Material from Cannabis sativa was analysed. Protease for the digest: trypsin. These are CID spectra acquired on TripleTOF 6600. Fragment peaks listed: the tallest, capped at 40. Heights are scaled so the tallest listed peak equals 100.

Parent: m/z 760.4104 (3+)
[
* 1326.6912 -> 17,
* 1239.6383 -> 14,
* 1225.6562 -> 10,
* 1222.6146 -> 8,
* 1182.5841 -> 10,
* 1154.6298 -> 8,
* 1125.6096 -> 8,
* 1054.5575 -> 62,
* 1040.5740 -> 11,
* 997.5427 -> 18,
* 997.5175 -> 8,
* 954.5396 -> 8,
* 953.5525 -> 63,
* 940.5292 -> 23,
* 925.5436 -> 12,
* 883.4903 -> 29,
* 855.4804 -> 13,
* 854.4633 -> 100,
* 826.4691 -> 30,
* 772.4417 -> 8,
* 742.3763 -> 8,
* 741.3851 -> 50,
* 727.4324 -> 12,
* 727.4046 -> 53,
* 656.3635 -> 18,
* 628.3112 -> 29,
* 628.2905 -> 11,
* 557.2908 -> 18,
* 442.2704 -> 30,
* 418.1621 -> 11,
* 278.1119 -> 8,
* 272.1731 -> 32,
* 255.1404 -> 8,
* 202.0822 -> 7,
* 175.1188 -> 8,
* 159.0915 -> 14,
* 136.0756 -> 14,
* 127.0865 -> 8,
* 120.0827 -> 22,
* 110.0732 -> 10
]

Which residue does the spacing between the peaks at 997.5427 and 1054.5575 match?
That is a gap of 57.0148, so it matches glycine (G) (residue mass 57.0215).

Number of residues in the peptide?
It contains 24 residues.

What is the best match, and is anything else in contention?
RNIEDLIVSGGAGGGGVAVDAVPR
Certainty: 0.99

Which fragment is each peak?
y1 = 175.1188, y2 = 272.1731, y4 = 442.2704, y6 = 656.3635, y7 = 727.4046, y8 = 826.4691, y9 = 883.4903, y10 = 940.5292, y11 = 997.5427, y12 = 1054.5575, y13 = 1125.6096, y15 = 1239.6383, y16 = 1326.6912, b5 = 628.3112, b6 = 741.3851, b7 = 854.4633, b8 = 953.5525, b9 = 1040.5740, b11 = 1154.6298, b12 = 1225.6562, y2-NH3 = 255.1404, y15-NH3 = 1222.6146, a8 = 925.5436, internal SGG = 202.0822

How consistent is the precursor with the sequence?
Referenced to the computed m/z of 760.4083, the error is +2.8 ppm.

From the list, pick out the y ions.
y1, y2, y4, y6, y7, y8, y9, y10, y11, y12, y13, y15 and y16.

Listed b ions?
b5, b6, b7, b8, b9, b11 and b12.